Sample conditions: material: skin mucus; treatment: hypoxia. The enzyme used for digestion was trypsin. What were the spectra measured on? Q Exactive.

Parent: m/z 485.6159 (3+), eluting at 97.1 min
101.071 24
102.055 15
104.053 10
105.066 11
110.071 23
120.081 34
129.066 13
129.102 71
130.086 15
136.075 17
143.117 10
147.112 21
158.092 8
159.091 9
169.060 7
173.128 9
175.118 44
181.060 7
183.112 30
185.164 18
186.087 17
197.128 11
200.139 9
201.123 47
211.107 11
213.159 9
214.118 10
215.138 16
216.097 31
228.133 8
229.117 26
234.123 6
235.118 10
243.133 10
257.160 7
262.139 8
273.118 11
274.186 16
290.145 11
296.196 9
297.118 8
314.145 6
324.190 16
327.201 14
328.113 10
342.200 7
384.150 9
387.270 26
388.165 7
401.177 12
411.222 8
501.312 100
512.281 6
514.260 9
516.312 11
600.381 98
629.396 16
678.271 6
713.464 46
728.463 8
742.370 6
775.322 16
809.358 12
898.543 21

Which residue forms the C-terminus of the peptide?
R, arginine.

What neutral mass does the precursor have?
Neutral mass: 1453.826 Da; formula: (m/z − 1.00728) × 3.

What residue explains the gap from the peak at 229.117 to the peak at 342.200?
The residue mass of leucine or isoleucine (L/I) is 113.084, which matches the gap of 113.083.

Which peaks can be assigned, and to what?
* 175.118 = y1 +R
* 274.186 = y2 +V
* 387.270 = y3 +L
* 501.312 = y4 +N
* 600.381 = y5 +V
* 713.464 = y6 +I
* 898.543 = y8 +GQ
* 229.117 = b2 +EV
* 342.200 = b3 +I
* 742.370 = b7
* 158.092 = y1-NH3
* 257.160 = y2-NH3
* 211.107 = b2-H2O
* 324.190 = b3-H2O
* 411.222 = b4-H2O
* 102.055 = a1
* 201.123 = a2
* 185.164 = internal VI-CO
* 186.087 = internal QG
* 200.139 = internal NL-CO
* 213.159 = internal VI
* 214.118 = internal VN
* 216.097 = internal SQ
* 228.133 = internal NL
* 273.118 = internal SQG
* 314.145 = internal QGQ
* 327.201 = internal IVN
* 401.177 = internal SQGQ
* 101.071 = Imm-Q

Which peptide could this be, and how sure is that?
EVISQGQIVNLVR - very high, 99%

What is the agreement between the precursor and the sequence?
Compared with the calculated m/z (485.6157), the error amounts to +0.4 ppm.

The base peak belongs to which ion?
m/z 501.312 is y4: the last 4 residues (NLVR), charge 1+.

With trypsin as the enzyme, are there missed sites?
Zero missed sites.